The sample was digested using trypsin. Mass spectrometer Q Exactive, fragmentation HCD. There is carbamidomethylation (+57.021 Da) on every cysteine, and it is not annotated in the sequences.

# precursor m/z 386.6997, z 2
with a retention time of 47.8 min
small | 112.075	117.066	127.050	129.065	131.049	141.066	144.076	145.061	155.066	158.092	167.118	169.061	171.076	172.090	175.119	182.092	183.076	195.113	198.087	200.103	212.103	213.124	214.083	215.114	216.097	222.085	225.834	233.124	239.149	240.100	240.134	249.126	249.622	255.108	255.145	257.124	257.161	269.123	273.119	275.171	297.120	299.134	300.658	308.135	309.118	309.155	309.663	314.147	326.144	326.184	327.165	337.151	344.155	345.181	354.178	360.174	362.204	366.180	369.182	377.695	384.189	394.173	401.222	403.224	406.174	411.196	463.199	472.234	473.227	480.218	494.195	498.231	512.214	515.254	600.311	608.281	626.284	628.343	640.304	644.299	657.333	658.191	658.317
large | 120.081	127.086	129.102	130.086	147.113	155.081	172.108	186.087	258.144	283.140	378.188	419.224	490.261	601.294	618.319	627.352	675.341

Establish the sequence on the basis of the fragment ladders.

The precursor has m/z 386.6997 and charge 2+, which gives a neutral mass of 771.385 Da.

The y ions, taken from the C-terminus, build up from water plus a proton (19.018):
y1 147.113: +128.095 = K
y2 275.171: +128.058 = Q
y3 362.204: +87.033 = S
y4 419.224: +57.020 = G
y5 490.261: +71.037 = A
y6 618.319: +128.058 = Q
y7 675.341: +57.022 = G
Remainder from the last y ion to MH+: 97.05 = P

The b series goes from the N-terminus, and its starting value is a proton (1.007):
b2 155.081: +154.074 = a gap consistent with G + P
b3 283.140: +128.059 = Q
b4 354.178: +71.038 = A
b5 411.196: +57.018 = G
b6 498.231: +87.035 = S
b7 626.284: +128.053 = Q
MH+ - H2O - last b ion: 128.10 = K

Matched to PGQAGSQK, 771.388 Da calc.

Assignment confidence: 0.99
Marked peaks:
- internal GS-CO, 117.07
- internal GS-H2O, 127.05
- a_2, 127.09
- internal AG, 129.07
- y_1-H2O, 129.10
- y_1-NH3, 130.09
- internal GS, 145.06
- y_1, 147.11
- b_2, 155.08
- internal GQ-CO, 158.09
- internal QA-CO, 172.11
- internal GQ, 186.09
- internal SQ-H2O, 198.09
- internal QA, 200.10
- internal SQ, 216.10
- internal GSQ-H2O, 255.11
- a_3, 255.15
- internal GQA, 257.12
- y_2-H2O, 257.16
- y_2-NH3, 258.14
- internal GSQ, 273.12
- y_2, 275.17
- b_3, 283.14
- y_6-H2O++, 300.66
- y_6++, 309.66
- internal GQAG, 314.15
- a_4, 326.18
- b_4-NH3, 337.15
- internal QAGS, 344.16
- b_4, 354.18
- y_3, 362.20
- precursor-H2O++, 377.70
- precursor-NH3++, 378.19
- b_5-NH3, 394.17
- b_5, 411.20
- y_4, 419.22
- b_6-H2O, 480.22
- y_5, 490.26
- b_6, 498.23
- y_6-H2O, 600.31
- y_6-NH3, 601.29
- b_7-H2O, 608.28
- y_6, 618.32
- b_7, 626.28
- y_7-H2O, 657.33
- y_7-NH3, 658.32
- y_7, 675.34